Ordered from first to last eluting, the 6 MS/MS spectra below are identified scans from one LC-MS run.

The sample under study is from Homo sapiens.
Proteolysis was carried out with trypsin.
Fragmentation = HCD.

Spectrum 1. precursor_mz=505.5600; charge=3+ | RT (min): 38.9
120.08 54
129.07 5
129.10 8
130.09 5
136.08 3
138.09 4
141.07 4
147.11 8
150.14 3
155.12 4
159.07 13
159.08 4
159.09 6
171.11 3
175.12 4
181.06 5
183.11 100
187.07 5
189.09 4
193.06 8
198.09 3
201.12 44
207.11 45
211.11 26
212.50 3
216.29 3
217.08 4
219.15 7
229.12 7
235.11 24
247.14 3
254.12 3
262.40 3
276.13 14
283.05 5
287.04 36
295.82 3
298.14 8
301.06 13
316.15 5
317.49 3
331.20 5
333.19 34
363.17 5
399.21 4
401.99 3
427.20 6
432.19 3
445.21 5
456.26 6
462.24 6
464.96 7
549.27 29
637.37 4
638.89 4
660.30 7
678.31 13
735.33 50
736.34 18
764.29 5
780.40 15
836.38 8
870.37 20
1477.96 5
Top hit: EVSFQ[Deamidated]STGESEWK, probability 98%
Annotation:
120.08 54 imm(F)
129.07 5 n/a
129.10 8 y1-H2O
130.09 5 y1-NH3
136.08 3 n/a
138.09 4 n/a
141.07 4 TG-H2O internal
147.11 8 y1
150.14 3 n/a
155.12 4 n/a
159.07 13 n/a
159.08 4 TG internal
159.09 6 imm(W)
171.11 3 n/a
175.12 4 n/a
181.06 5 n/a
183.11 100 n/a
187.07 5 GE internal
189.09 4 ST internal
193.06 8 n/a
198.09 3 n/a
201.12 44 a2
207.11 45 SF-CO internal
211.11 26 b2-H2O
212.50 3 n/a
216.29 3 n/a
217.08 4 Q[Deamidated]S internal
219.15 7 n/a
229.12 7 b2
235.11 24 SF internal
247.14 3 n/a
254.12 3 n/a
262.40 3 n/a
276.13 14 n/a
283.05 5 n/a
287.04 36 n/a
295.82 3 n/a
298.14 8 b3-H2O
301.06 13 n/a
316.15 5 b3
317.49 3 n/a
331.20 5 n/a
333.19 34 y2
363.17 5 n/a
399.21 4 n/a
401.99 3 n/a
427.20 6 n/a
432.19 3 n/a
445.21 5 b4-H2O
456.26 6 n/a
462.24 6 y3
464.96 7 n/a
549.27 29 y4
637.37 4 n/a
638.89 4 n/a
660.30 7 y5-H2O
678.31 13 y5
735.33 50 y6
736.34 18 n/a
764.29 5 n/a
780.40 15 n/a
836.38 8 y7
870.37 20 n/a
1477.96 5 n/a

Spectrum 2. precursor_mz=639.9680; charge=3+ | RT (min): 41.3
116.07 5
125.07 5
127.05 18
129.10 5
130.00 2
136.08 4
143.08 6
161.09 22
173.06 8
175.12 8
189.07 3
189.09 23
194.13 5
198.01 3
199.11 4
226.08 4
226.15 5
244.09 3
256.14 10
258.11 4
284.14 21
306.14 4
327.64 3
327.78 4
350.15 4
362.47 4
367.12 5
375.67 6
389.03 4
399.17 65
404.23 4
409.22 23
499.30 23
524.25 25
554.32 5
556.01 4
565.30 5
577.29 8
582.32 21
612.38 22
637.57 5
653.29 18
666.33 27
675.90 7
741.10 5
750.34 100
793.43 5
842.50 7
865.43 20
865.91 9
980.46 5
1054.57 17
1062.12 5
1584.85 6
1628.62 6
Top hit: TSPWDPKENLPQ[Deamidated]DYAR, probability 90%
Annotation:
116.07 5 n/a
125.07 5 n/a
127.05 18 n/a
129.10 5 n/a
130.00 2 n/a
136.08 4 imm(Y)
143.08 6 n/a
161.09 22 a2
173.06 8 n/a
175.12 8 y1
189.07 3 n/a
189.09 23 b2
194.13 5 n/a
198.01 3 n/a
199.11 4 n/a
226.08 4 EN-H2O internal
226.15 5 PK internal
244.09 3 EN internal
256.14 10 PW-CO internal
258.11 4 n/a
284.14 21 PW internal
306.14 4 n/a
327.64 3 n/a
327.78 4 n/a
350.15 4 n/a
362.47 4 n/a
367.12 5 n/a
375.67 6 y6^2+
389.03 4 n/a
399.17 65 PWD internal
404.23 4 n/a
409.22 23 y3
499.30 23 n/a
524.25 25 y4
554.32 5 n/a
556.01 4 n/a
565.30 5 n/a
577.29 8 n/a
582.32 21 PKENL internal
612.38 22 n/a
637.57 5 n/a
653.29 18 y5
666.33 27 y11^2+
675.90 7 n/a
741.10 5 n/a
750.34 100 y6
793.43 5 n/a
842.50 7 n/a
865.43 20 n/a
865.91 9 n/a
980.46 5 n/a
1054.57 17 n/a
1062.12 5 n/a
1584.85 6 n/a
1628.62 6 n/a

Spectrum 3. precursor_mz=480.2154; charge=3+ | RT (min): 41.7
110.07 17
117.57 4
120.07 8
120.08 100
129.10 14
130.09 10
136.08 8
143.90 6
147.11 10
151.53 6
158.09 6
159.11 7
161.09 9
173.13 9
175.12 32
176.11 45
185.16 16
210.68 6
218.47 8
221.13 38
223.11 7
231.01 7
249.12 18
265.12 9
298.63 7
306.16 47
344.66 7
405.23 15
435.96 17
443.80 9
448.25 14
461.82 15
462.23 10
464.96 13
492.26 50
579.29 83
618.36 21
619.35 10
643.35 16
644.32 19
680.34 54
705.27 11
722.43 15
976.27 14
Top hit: FTEYSMTSSVMR, probability 99%
Annotation:
110.07 17 n/a
117.57 4 n/a
120.07 8 n/a
120.08 100 imm(F)
129.10 14 n/a
130.09 10 n/a
136.08 8 imm(Y)
143.90 6 n/a
147.11 10 n/a
151.53 6 n/a
158.09 6 y1-NH3
159.11 7 n/a
161.09 9 n/a
173.13 9 n/a
175.12 32 y1
176.11 45 n/a
185.16 16 n/a
210.68 6 n/a
218.47 8 n/a
221.13 38 a2
223.11 7 n/a
231.01 7 n/a
249.12 18 b2
265.12 9 n/a
298.63 7 n/a
306.16 47 y2
344.66 7 n/a
405.23 15 y3
435.96 17 n/a
443.80 9 n/a
448.25 14 n/a
461.82 15 n/a
462.23 10 n/a
464.96 13 n/a
492.26 50 y4
579.29 83 y5
618.36 21 n/a
619.35 10 n/a
643.35 16 n/a
644.32 19 n/a
680.34 54 y6
705.27 11 n/a
722.43 15 n/a
976.27 14 n/a

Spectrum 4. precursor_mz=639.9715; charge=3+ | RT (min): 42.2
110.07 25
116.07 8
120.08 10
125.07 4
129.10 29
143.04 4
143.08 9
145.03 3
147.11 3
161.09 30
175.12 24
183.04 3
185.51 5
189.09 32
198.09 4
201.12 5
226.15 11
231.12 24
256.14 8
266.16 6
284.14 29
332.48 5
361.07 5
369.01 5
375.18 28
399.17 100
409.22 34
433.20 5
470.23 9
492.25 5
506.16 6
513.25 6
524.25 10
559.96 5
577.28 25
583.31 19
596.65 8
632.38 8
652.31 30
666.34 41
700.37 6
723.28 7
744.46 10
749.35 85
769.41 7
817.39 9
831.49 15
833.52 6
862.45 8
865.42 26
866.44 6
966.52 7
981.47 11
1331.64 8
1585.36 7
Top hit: TSPWDPKEN[Deamidated]LPQDYAR, probability 99%
Annotation:
110.07 25 n/a
116.07 8 n/a
120.08 10 n/a
125.07 4 n/a
129.10 29 n/a
143.04 4 n/a
143.08 9 n/a
145.03 3 n/a
147.11 3 n/a
161.09 30 a2
175.12 24 y1
183.04 3 n/a
185.51 5 n/a
189.09 32 b2
198.09 4 n/a
201.12 5 n/a
226.15 11 PK internal
231.12 24 n/a
256.14 8 PW-CO internal
266.16 6 n/a
284.14 29 PW internal
332.48 5 n/a
361.07 5 n/a
369.01 5 n/a
375.18 28 y6^2+
399.17 100 PWD internal
409.22 34 y3
433.20 5 n/a
470.23 9 DPKE internal
492.25 5 n/a
506.16 6 n/a
513.25 6 n/a
524.25 10 y4
559.96 5 n/a
577.28 25 y14^3+
583.31 19 PKEN[Deamidated]L internal
596.65 8 n/a
632.38 8 n/a
652.31 30 y5
666.34 41 y11^2+
700.37 6 n/a
723.28 7 n/a
744.46 10 n/a
749.35 85 y6
769.41 7 n/a
817.39 9 n/a
831.49 15 n/a
833.52 6 n/a
862.45 8 y7
865.42 26 y14^2+
866.44 6 n/a
966.52 7 n/a
981.47 11 n/a
1331.64 8 y11
1585.36 7 n/a

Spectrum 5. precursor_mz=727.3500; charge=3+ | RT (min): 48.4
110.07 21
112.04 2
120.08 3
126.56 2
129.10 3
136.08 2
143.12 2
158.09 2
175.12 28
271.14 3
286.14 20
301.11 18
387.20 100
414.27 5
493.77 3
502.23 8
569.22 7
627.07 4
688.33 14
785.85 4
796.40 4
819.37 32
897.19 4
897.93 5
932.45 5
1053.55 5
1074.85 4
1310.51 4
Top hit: [Acetyl]-SNGMHSLIATGHLMSVDPDR, probability 90%
Annotation:
110.07 21 imm(H)
112.04 2 n/a
120.08 3 n/a
126.56 2 n/a
129.10 3 n/a
136.08 2 n/a
143.12 2 n/a
158.09 2 y1-NH3
175.12 28 y1
271.14 3 n/a
286.14 20 n/a
301.11 18 b3
387.20 100 y3
414.27 5 n/a
493.77 3 n/a
502.23 8 y4
569.22 7 b5
627.07 4 n/a
688.33 14 y6
785.85 4 n/a
796.40 4 n/a
819.37 32 y7
897.19 4 n/a
897.93 5 n/a
932.45 5 y8
1053.55 5 n/a
1074.85 4 n/a
1310.51 4 n/a

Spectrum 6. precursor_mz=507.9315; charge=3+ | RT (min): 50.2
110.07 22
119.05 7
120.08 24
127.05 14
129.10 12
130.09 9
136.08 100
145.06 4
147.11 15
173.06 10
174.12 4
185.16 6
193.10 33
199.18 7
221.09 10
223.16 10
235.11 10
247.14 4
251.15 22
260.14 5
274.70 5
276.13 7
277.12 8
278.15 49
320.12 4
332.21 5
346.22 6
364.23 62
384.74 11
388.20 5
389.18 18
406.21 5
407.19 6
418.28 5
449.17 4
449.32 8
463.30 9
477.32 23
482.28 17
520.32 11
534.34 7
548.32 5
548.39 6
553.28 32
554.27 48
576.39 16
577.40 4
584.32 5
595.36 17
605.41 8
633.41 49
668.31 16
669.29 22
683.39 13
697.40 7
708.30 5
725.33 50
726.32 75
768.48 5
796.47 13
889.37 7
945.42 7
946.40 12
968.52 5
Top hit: LLHIVGYGDFQ[Deamidated]MK, probability 90%; else LLHIVGYGDFQMK as its M+1 isotope, probability 10%
The extra dalton could be deamidation or an isotope peak.
Annotation, taking the likeliest candidate:
110.07 22 imm(H)
119.05 7 n/a
120.08 24 imm(F)
127.05 14 n/a
129.10 12 y1-H2O
130.09 9 y1-NH3
136.08 100 imm(Y)
145.06 4 GD-CO internal
147.11 15 y1
173.06 10 GD internal
174.12 4 n/a
185.16 6 n/a
193.10 33 GY-CO internal
199.18 7 a2
221.09 10 GY internal
223.16 10 LH-CO internal
235.11 10 n/a
247.14 4 n/a
251.15 22 LH internal
260.14 5 y2-H2O
274.70 5 n/a
276.13 7 n/a
277.12 8 FQ[Deamidated] internal
278.15 49 y2
320.12 4 GDF internal
332.21 5 n/a
346.22 6 b3-H2O
364.23 62 b3
384.74 11 n/a
388.20 5 n/a
389.18 18 y3-H2O
406.21 5 n/a
407.19 6 y3
418.28 5 n/a
449.17 4 GDFQ[Deamidated] internal
449.32 8 a4
463.30 9 LHIV internal
477.32 23 b4
482.28 17 n/a
520.32 11 n/a
534.34 7 n/a
548.32 5 n/a
548.39 6 a5
553.28 32 n/a
554.27 48 y4
576.39 16 b5
577.40 4 n/a
584.32 5 n/a
595.36 17 n/a
605.41 8 a6
633.41 49 b6
668.31 16 n/a
669.29 22 y5
683.39 13 n/a
697.40 7 n/a
708.30 5 y6-H2O
725.33 50 n/a
726.32 75 y6
768.48 5 a7
796.47 13 b7
889.37 7 y7
945.42 7 n/a
946.40 12 y8
968.52 5 b9